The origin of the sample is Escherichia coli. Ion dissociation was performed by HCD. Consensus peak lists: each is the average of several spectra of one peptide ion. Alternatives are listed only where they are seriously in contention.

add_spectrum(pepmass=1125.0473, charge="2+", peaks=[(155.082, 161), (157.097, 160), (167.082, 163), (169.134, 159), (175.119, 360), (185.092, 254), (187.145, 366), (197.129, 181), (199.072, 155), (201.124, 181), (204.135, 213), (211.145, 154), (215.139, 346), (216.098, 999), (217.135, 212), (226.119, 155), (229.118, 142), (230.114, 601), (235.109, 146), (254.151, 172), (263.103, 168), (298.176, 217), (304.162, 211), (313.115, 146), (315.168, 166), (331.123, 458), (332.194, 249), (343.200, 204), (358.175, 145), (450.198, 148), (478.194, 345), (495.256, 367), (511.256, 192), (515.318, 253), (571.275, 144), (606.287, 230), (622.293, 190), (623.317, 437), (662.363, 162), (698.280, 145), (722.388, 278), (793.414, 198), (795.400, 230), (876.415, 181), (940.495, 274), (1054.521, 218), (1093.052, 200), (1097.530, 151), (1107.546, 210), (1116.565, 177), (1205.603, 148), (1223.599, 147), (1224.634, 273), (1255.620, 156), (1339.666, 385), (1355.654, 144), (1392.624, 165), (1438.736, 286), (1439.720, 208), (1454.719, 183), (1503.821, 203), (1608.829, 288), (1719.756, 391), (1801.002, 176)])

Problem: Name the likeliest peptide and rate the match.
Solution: {"NTDFF(+15.99)GLVDGLNFAVQYQGK": "confident, 99%"}

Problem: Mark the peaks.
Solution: 199.072 [b2-NH3], 204.135 [y2], 216.098 [b2], 235.109 [internal-DF-CO], 263.103 [internal-DF], 313.115 [b3-H2O], 315.168 [y3-NH3], 331.123 [b3], 332.194 [y3], 450.198 [a4], 478.194 [b4], 495.256 [y4], 606.287 [y5-NH3], 623.317 [y5], 698.280 [b6], 722.388 [y6], 793.414 [y7], 940.495 [y8], 1054.521 [y9], 1224.634 [y11], 1339.666 [y12], 1438.736 [y13], 1439.720 [y13 13C], 1608.829 [y15]

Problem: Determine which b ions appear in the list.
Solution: b2, b3, b4 and b6.